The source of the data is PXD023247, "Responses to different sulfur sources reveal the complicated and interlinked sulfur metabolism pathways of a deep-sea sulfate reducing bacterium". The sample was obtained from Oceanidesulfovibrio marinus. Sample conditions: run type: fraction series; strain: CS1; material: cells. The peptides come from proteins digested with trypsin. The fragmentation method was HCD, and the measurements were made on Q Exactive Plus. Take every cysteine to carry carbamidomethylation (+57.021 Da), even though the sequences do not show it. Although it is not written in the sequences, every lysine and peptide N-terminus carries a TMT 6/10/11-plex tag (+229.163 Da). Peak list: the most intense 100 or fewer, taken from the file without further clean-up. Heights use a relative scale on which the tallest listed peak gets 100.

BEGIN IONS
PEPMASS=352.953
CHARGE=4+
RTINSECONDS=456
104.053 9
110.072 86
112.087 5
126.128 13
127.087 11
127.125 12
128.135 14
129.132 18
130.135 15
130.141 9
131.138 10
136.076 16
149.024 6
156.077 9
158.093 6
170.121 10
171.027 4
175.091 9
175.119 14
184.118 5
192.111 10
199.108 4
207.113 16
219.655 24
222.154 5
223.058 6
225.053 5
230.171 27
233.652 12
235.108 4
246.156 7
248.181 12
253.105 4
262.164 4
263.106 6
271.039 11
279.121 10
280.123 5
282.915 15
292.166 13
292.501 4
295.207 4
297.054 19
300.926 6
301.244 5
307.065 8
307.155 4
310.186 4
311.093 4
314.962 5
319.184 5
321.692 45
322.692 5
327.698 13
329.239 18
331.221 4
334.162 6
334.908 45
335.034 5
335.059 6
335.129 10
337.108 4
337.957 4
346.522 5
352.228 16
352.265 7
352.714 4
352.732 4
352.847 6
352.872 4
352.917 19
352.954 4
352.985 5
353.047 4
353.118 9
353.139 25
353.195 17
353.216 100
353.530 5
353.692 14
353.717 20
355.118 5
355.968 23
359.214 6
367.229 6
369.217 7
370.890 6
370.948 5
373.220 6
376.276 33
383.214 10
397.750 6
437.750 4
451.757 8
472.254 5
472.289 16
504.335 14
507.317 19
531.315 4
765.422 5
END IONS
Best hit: VHGGGQHMK
Confidence: almost certain
Chemical formula: C55[13C]8H103N17[15N]2O15S | Calculated mass: 1407.7811 Da | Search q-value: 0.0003 | Taxon: Oceanidesulfovibrio marinus | Order not fixed by the main ion series: none
Fragment matches: [(104.053, "Imm-M"), (110.072, "Imm-H"), (126.128, "tag reporter"), (127.125, "tag reporter"), (128.135, "tag reporter"), (129.132, "tag reporter"), (130.135, "tag reporter"), (130.141, "tag reporter"), (131.138, "tag reporter"), (230.171, "whole tag"), (233.652, "b2++"), (262.164, "b3++"), (301.244, "a1"), (319.184, "b5++"), (322.692, "y3++"), (329.239, "b1"), (352.954, "precursor++++"), (376.276, "y1"), (383.214, "b6++"), (472.254, "y7++"), (507.317, "y2"), (765.422, "b6")]